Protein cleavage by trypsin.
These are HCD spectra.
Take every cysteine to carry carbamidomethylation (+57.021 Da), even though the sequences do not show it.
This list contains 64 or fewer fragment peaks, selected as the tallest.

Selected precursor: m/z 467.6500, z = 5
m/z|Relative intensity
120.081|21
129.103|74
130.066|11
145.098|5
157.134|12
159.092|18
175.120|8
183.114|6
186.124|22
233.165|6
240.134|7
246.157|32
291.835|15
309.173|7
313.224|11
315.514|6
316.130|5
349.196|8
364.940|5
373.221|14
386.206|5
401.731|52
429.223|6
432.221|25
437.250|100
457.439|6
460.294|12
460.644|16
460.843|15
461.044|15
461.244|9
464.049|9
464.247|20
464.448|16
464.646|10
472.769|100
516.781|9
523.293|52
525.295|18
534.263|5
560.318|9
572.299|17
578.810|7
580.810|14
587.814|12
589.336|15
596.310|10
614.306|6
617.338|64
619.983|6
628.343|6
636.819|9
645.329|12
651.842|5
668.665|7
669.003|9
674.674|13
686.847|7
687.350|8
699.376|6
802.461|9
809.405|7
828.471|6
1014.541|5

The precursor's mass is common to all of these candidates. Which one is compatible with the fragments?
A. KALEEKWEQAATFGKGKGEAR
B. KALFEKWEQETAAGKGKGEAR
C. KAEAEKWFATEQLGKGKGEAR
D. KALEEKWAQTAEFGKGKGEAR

Final answer: B, KALFEKWEQETAAGKGKGEAR. Match counts for b and y ions: 12 for A, 25 for B, 9 for C and 11 for D.

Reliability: 99%
Marked peaks:
imm F	120.081
imm W	159.092
y1	175.120
b2-NH3	183.114
GK internal	186.124
y2	246.157
y9^3	291.835
y6^2	309.173
b3	313.224
y10^3	315.514
WE internal	316.130
y11^3	349.196
y7^2	373.221
KGEA internal	386.206
y8^2	401.731
y4	432.221
y9^2	437.250
b4	460.294
ALFE internal	461.244
prec-H2O^5	464.049
prec-H2O^5+i	464.247
prec-H2O^5+2i	464.448
prec-H2O^5+3i	464.646
y10^2	472.769
b8^2	516.781
y11^2	523.293
y5	560.318
y12-H2O^2	578.810
b9^2	580.810
y12^2	587.814
b5	589.336
y6	617.338
b10-NH3^2	636.819
b10^2	645.329
y13^2	651.842
y18^3	674.674
b11-H2O^2	686.847
b11-H2O^2+i	687.350
y8	802.461
y15^2	809.405
b8-H2O	1014.541